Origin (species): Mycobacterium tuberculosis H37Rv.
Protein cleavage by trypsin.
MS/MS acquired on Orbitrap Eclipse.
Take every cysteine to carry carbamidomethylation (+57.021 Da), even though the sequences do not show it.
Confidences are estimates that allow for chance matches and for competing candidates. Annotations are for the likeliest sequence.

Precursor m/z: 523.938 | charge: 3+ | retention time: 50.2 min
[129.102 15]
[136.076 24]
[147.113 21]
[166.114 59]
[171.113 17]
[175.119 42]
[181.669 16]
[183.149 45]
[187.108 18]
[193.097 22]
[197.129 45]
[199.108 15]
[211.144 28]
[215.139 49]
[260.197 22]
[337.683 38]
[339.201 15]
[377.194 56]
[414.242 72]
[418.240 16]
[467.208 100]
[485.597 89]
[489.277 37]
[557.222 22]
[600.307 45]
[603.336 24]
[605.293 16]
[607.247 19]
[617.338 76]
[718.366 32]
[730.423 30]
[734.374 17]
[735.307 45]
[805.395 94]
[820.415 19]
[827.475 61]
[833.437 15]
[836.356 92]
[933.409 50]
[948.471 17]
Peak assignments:
485.597: y12 3+
166.114: y2 2+
600.307: y10 2+
175.119: y1
337.683: y5 2+
187.108: a2
Suggested sequence: DVRPAELDEVDRR
Estimated probability: 90%
Alternatives: none
Modified residues: none
Elemental formula: C64H108N22O24
Calculated mass: 1568.7907 Da
Intensity explained: 19%
From protein: HTH-type transcriptional regulator AldR (aldR, O33321)
Position in protein: 26-38
Residues whose order the peaks leave open: V2-R3, P4-D8, E9-D11
Another precursor seems to contribute: GYPLQAAATR (2+, m/z 524.28): y4 418.240, y5 489.277, y6 617.338, y7 730.423, y8 827.475